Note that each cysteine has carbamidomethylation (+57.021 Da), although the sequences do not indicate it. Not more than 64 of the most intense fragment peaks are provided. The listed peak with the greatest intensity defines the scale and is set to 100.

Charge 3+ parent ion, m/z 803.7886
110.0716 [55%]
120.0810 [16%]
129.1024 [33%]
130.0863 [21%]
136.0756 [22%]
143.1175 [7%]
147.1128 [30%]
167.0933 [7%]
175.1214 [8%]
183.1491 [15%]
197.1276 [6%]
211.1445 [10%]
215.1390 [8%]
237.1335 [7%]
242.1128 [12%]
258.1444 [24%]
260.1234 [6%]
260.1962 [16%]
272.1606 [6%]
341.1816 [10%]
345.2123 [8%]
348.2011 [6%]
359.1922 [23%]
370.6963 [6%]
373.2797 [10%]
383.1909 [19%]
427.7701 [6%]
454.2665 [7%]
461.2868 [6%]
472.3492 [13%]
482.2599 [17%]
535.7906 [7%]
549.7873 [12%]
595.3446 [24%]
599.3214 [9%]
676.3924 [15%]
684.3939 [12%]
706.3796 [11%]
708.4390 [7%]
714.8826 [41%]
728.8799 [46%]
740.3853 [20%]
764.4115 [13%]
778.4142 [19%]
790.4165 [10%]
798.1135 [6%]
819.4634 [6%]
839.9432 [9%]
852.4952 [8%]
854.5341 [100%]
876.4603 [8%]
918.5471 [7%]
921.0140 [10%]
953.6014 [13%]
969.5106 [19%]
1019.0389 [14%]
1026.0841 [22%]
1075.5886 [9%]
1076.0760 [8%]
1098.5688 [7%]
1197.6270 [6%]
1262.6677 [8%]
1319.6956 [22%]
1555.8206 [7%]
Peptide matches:
* SGLTPLHLVSQEGHVPVADVLIK	very high
Modified residues: none
Elemental formula: C109H181N29O32
Error: +0.5 ppm
Explained intensity: 70%
Protein: Ankyrin-1 (Ank1, Q02357)
Position in protein: 663-685
Observed mass: 2408.344 Da
Order not fixed by the main ion series: S1-L3, P5-L6, S10-E12, P16-D19
What each peak is: y1 = 147.1128 | y2 = 260.1962 | y3 = 373.2797 | y4 = 472.3492 | y8 = 854.5341 | y8^2 = 427.7701 | y9 = 953.6014 | y16^2 = 852.4952 | y17^2 = 921.0140 | y19^2 = 1026.0841 | b3 = 258.1444 | b4 = 359.1922 | b8 = 819.4634 | b9 = 918.5471 | b12 = 1262.6677 | b13 = 1319.6956 | b14^2 = 728.8799 | b15 = 1555.8206 | b15^2 = 778.4142 | b19^2 = 969.5106 | b20^2 = 1019.0389 | b21^2 = 1075.5886 | y1-18 = 129.1024 | y1-17 = 130.0863 | b4-18 = 341.1816 | parent-17^3 = 798.1135 | PL-28 internal = 183.1491 | VP internal = 197.1276 | PL internal = 211.1445 | LT internal = 215.1390 | HV internal = 237.1335 | GLT internal = 272.1606 | PLH internal = 348.2011 | PVAD internal = 383.1909 | PLHL internal = 461.2868 | PVADV internal = 482.2599 | PVADVL internal = 595.3446 | Imm-H = 110.0716

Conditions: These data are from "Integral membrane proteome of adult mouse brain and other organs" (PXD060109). organism=Mus musculus. Sample details: genotype: wild type; material: heart; extract: integral membrane fraction (carbonate-extracted); time: adult. Digestion: trypsin.